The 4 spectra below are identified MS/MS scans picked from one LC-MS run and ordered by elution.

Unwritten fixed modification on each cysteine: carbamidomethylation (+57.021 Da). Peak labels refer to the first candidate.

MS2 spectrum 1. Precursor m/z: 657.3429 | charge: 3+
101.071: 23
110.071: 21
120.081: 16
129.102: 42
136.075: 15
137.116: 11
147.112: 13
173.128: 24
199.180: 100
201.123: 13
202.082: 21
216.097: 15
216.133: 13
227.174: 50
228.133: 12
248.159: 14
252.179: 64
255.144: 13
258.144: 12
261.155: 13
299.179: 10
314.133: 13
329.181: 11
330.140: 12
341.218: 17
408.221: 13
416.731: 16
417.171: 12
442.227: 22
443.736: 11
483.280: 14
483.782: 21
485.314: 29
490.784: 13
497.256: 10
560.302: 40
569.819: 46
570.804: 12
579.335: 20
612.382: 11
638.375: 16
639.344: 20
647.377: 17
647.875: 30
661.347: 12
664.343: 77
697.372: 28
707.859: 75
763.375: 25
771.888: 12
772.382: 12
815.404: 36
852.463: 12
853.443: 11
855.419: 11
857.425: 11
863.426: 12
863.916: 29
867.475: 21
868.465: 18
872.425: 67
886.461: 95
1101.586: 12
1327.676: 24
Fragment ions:
147.112  y1 +K
248.159  y2 +T
560.302  y5 +PSQ
661.347  y6 +T
886.461  y8 +PQ
443.736  y8++
1101.586  y10 +SK
1327.676  y12 +PE
664.343  y12++
707.859  y13++ +S
771.888  y14++ +Q
815.404  y15++ +S
872.425  y16++ +N
227.174  b2 +LL
341.218  b3 +N
129.102  y1-H2O
772.382  y7-NH3
763.375  y14-NH3++
863.426  y16-H2O++
863.916  y16-NH3++
199.180  a2
202.082  internal NS
216.097  internal SQ
216.133  internal SK
228.133  internal LN
314.133  internal SPE
330.140  internal NSQ
417.171  internal NSQS
442.227  internal PESK
101.071  imm Q
Suggested sequence: LLNSQSPESKPQTPSQTK (99%)
Intensity explained: 59% | Cleavages seen: 11 of 17 | Stretches of unproven order: P7-E8, S9-K10, P11-Q12, P14-Q16

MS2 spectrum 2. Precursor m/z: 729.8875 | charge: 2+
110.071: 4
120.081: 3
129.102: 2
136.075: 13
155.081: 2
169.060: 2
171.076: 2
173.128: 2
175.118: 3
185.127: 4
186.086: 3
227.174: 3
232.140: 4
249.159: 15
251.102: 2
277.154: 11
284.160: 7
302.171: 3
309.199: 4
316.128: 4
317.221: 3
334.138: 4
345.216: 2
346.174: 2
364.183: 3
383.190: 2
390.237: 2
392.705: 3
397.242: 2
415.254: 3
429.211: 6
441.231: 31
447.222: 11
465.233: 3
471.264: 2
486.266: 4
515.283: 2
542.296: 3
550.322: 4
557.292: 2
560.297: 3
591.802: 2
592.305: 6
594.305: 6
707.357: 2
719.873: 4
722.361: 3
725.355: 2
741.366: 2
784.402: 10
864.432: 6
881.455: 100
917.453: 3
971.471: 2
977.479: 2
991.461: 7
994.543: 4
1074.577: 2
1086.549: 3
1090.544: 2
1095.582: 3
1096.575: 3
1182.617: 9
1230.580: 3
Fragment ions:
175.118  y1 +R
784.402  y6
392.705  y6++
881.455  y7 +P
441.231  y7++
994.543  y8 +L
1095.582  y9 +T
1182.617  y10 +S
277.154  b2 +LY
364.183  b3 +S
465.233  b4 +T
864.432  y7-NH3
346.174  b3-H2O
447.222  b4-H2O
249.159  a2
251.102  internal YS
284.160  internal STL-H2O
302.171  internal STL
136.075  imm Y
Suggested sequence: LYSTLPPQQQQR (99%)
Intensity explained: 63% | Cleavages seen: 6 of 11 | Stretches of unproven order: L1-Y2, P7-Q11

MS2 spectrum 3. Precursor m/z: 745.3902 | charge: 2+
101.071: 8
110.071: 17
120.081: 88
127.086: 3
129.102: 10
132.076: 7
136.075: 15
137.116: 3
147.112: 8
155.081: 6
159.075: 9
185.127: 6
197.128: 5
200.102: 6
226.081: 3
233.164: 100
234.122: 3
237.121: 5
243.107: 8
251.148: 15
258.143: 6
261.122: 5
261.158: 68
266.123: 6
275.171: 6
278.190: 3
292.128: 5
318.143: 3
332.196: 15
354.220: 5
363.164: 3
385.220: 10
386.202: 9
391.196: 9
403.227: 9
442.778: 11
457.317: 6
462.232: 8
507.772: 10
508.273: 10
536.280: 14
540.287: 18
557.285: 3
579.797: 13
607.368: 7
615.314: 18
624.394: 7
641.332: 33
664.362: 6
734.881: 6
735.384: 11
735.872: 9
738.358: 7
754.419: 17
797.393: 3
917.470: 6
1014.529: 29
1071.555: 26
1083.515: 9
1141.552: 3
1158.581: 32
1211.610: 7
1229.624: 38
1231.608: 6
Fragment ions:
147.112  y1 +K
275.171  y2 +Q
403.227  y3 +Q
540.287  y4 +H
641.332  y5 +T
754.419  y6 +L
917.470  y7 +Y
1014.529  y8 +P
507.772  y8++
1071.555  y9 +G
536.280  y9++
1158.581  y10 +S
579.797  y10++
1229.624  y11 +A
615.314  y11++
261.158  b2 +FL
332.196  b3 +A
129.102  y1-H2O
258.143  y2-NH3
385.220  y3-H2O
386.202  y3-NH3
1141.552  y10-NH3
1211.610  y11-H2O
233.164  a2
127.086  internal GP-CO
155.081  internal GP
159.075  internal AS
185.127  internal LA
261.122  internal PY
266.123  internal HQ
318.143  internal GPY
101.071  imm Q
110.071  imm H
120.081  imm F
136.075  imm Y
508.273  y8++ isotope
Suggested sequence: FLASGPYLTHQQK (99%)
Intensity explained: 79% | Cleavages seen: 11 of 12 | Stretches of unproven order: F1-L2

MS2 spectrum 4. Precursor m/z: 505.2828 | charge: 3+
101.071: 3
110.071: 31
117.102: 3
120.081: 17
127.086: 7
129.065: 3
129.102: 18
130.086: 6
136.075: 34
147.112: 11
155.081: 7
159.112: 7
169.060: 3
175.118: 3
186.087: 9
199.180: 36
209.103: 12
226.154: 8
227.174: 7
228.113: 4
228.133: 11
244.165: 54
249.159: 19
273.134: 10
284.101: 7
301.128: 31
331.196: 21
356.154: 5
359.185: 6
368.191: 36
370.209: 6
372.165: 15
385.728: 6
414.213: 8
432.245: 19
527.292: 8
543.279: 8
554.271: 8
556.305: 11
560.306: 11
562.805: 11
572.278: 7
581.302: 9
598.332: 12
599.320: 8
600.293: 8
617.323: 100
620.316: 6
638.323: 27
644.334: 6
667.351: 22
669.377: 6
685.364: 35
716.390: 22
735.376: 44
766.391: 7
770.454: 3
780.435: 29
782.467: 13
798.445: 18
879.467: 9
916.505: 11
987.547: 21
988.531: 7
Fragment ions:
147.112  y1 +K
244.165  y2 +P
331.196  y3 +S
432.245  y4 +T
560.306  y5 +Q
617.323  y6 +G
716.390  y7 +V
916.505  y9 +SL
987.547  y10 +A
562.805  y11++ +H
644.334  y12++ +Y
227.174  b2 +LI
527.292  b4 +YH
598.332  b5 +A
685.364  b6 +S
798.445  b7 +L
129.102  y1-H2O
130.086  y1-NH3
226.154  y2-H2O
543.279  y5-NH3
600.293  y6-NH3
667.351  b6-H2O
780.435  b7-H2O
199.180  a2
770.454  a7
186.087  internal GQ
209.103  internal HA
273.134  internal YH-CO
301.128  internal YH
372.165  internal YHA
414.213  internal IYH
101.071  imm Q
110.071  imm H
136.075  imm Y
Suggested sequence: LIYHASLVGQTSPK (99%)
Intensity explained: 68% | Cleavages seen: 12 of 13 | Stretches of unproven order: none

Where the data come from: The sample was taken from Homo sapiens. Conditions of this sample: material: cultured cells; method: SILAC triplex (light, medium, heavy), Q Exactive HCD DDA; mixed cell types: embryonic stem cells, embryonic stem cell-derived MSC, bone marrow-derived MSC; extract: chromatin-bound protein fraction; fraction: 12. The spectra were recorded with HCD fragmentation.